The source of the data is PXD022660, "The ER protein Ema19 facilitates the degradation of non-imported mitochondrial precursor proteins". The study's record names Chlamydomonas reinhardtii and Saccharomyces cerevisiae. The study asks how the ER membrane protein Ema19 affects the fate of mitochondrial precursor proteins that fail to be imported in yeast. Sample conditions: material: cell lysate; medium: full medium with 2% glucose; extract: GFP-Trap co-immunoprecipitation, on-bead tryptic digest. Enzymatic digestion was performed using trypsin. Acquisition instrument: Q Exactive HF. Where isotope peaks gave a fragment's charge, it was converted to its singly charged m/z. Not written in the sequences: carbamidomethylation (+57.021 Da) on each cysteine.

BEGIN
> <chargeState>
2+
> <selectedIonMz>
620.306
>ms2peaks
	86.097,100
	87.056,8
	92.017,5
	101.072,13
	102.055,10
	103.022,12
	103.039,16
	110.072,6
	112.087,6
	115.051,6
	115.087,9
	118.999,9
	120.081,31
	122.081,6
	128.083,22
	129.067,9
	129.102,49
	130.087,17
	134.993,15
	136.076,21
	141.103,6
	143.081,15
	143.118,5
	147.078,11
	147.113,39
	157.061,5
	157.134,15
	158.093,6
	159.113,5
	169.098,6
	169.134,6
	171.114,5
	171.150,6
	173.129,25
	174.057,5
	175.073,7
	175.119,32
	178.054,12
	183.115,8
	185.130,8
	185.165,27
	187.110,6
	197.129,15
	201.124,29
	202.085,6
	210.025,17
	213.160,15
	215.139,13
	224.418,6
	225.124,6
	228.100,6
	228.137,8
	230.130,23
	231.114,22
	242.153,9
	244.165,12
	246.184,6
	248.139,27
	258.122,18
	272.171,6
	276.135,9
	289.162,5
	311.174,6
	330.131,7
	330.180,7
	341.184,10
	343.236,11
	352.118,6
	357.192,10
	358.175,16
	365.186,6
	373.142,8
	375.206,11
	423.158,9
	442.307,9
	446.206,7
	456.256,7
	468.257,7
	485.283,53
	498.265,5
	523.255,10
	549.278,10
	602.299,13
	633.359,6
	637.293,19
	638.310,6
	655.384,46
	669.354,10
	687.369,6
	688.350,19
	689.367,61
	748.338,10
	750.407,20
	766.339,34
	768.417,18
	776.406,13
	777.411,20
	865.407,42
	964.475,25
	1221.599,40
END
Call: QFVVENGW[+3.9949]EK [good]
Modified residues: oxidation to kynurenine on W8
Chemical formula: C56H82N14O18
Calculated mass: 1238.5932 Da
Matched intensity: 26%
Source protein: Pentafunctional AROM polypeptide (ARO1, P08566)
Species: Saccharomyces cerevisiae
Precursor neutral mass: 1238.597 Da
Order not fixed by the main ion series: Q1-F2, G7-E9
Peaks accounted for:
| m/z | ion |
|---|---|
| 87.056 | Imm-N |
| 101.072 | a1 |
| 102.055 | Imm-E |
| 120.081 | Imm-F |
| 129.102 | y1-H2O |
| 130.087 | y1-NH3 |
| 147.113 | y1 |
| 248.139 | a2 |
| 258.122 | b2-H2O |
| 276.135 | b2 |
| 357.192 | b3-H2O |
| 358.175 | b3-NH3 |
| 375.206 | b3 |
| 523.255 | y4 |
| 637.293 | y5 |
| 766.339 | y6 |
| 865.407 | y7 |
| 964.475 | y8 |